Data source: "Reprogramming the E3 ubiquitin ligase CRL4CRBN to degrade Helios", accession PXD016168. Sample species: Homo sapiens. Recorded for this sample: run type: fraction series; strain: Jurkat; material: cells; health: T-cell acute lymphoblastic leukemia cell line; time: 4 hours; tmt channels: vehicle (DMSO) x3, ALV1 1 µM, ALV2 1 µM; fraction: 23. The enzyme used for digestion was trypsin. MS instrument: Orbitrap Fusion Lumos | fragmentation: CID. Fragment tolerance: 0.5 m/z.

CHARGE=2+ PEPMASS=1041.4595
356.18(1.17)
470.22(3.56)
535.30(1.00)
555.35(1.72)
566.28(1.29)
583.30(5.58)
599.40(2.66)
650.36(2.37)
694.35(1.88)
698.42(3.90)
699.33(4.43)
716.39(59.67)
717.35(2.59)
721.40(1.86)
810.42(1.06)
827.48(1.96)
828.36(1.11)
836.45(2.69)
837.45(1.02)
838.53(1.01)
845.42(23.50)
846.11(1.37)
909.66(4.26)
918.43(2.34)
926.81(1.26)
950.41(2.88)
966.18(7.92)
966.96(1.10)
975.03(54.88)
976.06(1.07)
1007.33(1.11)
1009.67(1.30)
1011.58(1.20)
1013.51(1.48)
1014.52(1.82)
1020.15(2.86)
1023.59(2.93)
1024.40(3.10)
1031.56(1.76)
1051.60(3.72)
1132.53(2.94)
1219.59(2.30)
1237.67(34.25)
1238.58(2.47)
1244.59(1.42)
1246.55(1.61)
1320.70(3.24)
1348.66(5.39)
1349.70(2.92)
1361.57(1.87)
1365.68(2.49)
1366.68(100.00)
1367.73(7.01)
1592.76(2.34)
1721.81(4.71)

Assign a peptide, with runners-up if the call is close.
(tmt)-GFTDADNTWEPEENLD
Probability: 0.99
Alternative assignments: none

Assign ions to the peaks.
b(4)	650.36
y(6)-H2O	698.42
y(6)-NH3	699.33
y(6)	716.39
y(6) isotope	717.35
b(5)	721.40
b(6)	836.45
b(6) isotope	837.45
y(7)	845.42
b(7)	950.41
y(8)-H2O	1013.51
a(8)	1023.59
b(8)	1051.60
y(9)	1132.53
b(9)-H2O	1219.59
b(9)	1237.67
b(9) isotope	1238.58
b(10)-H2O	1348.66
b(10)	1366.68
b(10) isotope	1367.73
b(12)	1592.76
b(13)	1721.81

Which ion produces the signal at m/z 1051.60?
At m/z 1051.60: b(8), corresponding to the first 8 residues (GFTDADNT), charge 1+.

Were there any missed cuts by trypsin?
No missed sites.

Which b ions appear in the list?
b4, b5, b6, b7, b8, b9, b10, b12 and b13.